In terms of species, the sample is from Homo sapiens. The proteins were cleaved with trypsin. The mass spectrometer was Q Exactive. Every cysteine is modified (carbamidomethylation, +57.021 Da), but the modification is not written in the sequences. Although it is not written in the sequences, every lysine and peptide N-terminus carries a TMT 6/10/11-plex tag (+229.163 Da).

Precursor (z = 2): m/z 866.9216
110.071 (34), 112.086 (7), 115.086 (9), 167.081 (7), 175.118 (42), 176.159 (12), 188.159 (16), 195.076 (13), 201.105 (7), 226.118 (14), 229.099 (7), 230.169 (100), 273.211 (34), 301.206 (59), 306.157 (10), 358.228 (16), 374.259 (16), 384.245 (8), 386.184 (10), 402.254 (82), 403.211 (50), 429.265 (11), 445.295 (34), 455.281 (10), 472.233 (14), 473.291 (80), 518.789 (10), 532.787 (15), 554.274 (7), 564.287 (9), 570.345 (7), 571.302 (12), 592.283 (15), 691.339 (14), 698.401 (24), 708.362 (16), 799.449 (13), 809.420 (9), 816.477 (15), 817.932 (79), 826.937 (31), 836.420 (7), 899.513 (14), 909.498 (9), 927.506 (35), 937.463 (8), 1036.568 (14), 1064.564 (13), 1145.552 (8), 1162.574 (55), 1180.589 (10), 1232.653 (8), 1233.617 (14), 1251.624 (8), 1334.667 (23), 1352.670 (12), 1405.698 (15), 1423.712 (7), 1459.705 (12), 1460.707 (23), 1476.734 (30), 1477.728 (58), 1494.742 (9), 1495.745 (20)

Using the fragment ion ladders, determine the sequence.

The 2+ precursor at m/z 866.9216 corresponds to a neutral mass of 1731.829 Da.

We read the y series from the C-terminus, starting from water plus a proton (19.018):
y1 175.118: +156.100 = R
y2 306.157: +131.039 = M
y3 403.211: +97.054 = P
Remainder from the last y ion to MH+: 1329.62 = an open gap

b ions read from the N-terminal end; the starting point is a proton (1.007):
b1 301.206: +300.199 = A with the terminal +229.16
b2 402.254: +101.048 = T
b3 473.291: +71.037 = A
b4 570.345: +97.054 = P
b5 698.401: +128.056 = Q
b6 799.449: +101.048 = T
b7 927.506: +128.057 = Q
b8 1064.564: +137.058 = H

From b 1064.564, y 403.211 and the neutral mass: 266.07 = an open gap

Reading, N- to C-terminus: ATAPQTQH[gap 266.07]PMR (unresolved stretches are given as masses).

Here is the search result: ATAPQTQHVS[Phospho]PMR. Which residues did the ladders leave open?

The gap of 266.07 is VS[Phospho], calculated 266.067.
The whole peptide comes to 1731.833 Da, against 1731.829 measured.

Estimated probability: 0.99
Annotation:
230.169 → cleaved tag
402.254 → b2
473.291 → b3
817.932 → precursor-H3PO4(2+)
301.206 → b1
1162.574 → y10-H3PO4
403.211 → y3
175.118 → y1
927.506 → b7
110.071 → Imm-H
273.211 → a1
445.295 → a3
698.401 → b5
1334.667 → y12-H3PO4
708.362 → y6-H3PO4
374.259 → a2
592.283 → internal PQTQH
532.787 → b8(2+)
1233.617 → y11-H3PO4
472.233 → y4-H3PO4
899.513 → a7
1036.568 → a8
226.118 → internal PQ
1064.564 → b8
799.449 → b6
571.302 → y5-H3PO4
306.157 → y2
455.281 → b3-H2O
386.184 → y3-NH3
909.498 → b7-H2O
384.245 → b2-H2O
937.463 → y8-H3PO4
1232.653 → b10-H3PO4
201.105 → internal PM-CO
570.345 → b4
229.099 → internal PM
112.086 → Imm-R-NH3
836.420 → y7-H3PO4